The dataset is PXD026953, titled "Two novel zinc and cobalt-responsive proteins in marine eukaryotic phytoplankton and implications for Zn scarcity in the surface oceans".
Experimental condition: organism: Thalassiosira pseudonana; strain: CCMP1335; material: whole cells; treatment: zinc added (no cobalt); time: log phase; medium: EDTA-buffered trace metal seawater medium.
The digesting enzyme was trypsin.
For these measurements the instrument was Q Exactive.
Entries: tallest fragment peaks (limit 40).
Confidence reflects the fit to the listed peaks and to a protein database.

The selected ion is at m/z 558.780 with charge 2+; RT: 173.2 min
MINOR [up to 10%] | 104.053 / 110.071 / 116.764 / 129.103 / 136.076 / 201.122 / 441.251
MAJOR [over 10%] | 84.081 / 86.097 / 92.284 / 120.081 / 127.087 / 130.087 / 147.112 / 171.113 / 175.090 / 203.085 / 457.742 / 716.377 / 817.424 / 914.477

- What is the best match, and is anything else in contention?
  AMPTFQFFK 99%

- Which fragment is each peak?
  a2 at 175.090, imm. F at 120.081, y7++ at 457.742, y7 at 914.477, y5 at 716.377, y1 at 147.112, y6 at 817.424, b2 at 203.085, imm. K-NH3 at 84.081, y1-NH3 at 130.087, y1-H2O at 129.103, y3 at 441.251, imm. M at 104.053

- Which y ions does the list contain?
  y1, y3, y5, y6 and y7.

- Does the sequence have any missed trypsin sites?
  None.

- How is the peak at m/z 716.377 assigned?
  m/z 716.377 is identified as y5, representing the last 5 residues (FQFFK), charge 1+.